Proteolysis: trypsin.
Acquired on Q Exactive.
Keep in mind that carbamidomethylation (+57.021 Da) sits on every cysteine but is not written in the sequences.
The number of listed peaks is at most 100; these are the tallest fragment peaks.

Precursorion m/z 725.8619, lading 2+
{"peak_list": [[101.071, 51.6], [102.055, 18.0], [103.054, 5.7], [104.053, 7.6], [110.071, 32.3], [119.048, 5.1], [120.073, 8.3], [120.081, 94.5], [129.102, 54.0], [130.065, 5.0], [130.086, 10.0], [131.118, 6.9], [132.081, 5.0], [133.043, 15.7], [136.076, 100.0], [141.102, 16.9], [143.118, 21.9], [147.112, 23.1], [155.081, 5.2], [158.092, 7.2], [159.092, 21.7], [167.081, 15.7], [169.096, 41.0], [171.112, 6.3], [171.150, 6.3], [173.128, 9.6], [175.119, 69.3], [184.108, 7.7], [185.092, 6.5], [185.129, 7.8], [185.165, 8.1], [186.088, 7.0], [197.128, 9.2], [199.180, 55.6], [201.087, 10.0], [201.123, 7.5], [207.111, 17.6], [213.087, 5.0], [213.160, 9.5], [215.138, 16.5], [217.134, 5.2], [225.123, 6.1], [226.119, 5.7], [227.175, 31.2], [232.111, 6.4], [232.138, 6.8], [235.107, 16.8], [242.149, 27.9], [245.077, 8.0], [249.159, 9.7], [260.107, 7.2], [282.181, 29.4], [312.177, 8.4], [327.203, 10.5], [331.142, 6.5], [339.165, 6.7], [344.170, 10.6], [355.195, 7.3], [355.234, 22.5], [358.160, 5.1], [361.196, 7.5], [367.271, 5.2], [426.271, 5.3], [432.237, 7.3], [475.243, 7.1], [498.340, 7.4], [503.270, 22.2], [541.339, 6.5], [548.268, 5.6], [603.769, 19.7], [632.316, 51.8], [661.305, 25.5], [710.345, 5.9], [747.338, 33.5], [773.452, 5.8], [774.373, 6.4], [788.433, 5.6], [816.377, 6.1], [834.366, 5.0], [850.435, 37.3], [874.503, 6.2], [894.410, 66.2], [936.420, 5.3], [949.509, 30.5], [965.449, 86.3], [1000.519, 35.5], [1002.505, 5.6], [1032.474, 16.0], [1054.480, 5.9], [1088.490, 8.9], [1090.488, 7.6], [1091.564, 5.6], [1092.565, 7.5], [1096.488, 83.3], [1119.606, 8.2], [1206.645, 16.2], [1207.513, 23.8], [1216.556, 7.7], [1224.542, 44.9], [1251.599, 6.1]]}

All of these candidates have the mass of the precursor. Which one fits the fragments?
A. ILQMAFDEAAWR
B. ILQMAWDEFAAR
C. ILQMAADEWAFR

It is A, ILQMAFDEAAWR. Ion types: b and y; matched: 12 for A, 7 for B and 7 for C.

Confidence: firm
Matched peaks: 101.071 is imm. Q; 102.055 is imm. E; 104.053 is imm. M; 120.081 is imm. F; 158.092 is y1-NH3+; 159.092 is imm. W; 175.119 is y1+; 199.180 is a2+; 201.087 is internal EA; 227.175 is b2+; 232.111 is internal QM-CO; 242.149 is internal LQ; 245.077 is internal DE; 260.107 is internal QM; 331.142 is internal QMA; 344.170 is y2-NH3+; 355.234 is b3+; 361.196 is y2+; 432.237 is y3+; 503.270 is y4+; 603.769 is y10-H2O++; 632.316 is y5+; 747.338 is y6+; 894.410 is y7+; 965.449 is y8+; 1096.488 is y9+; 1207.513 is y10-NH3+; 1224.542 is y10+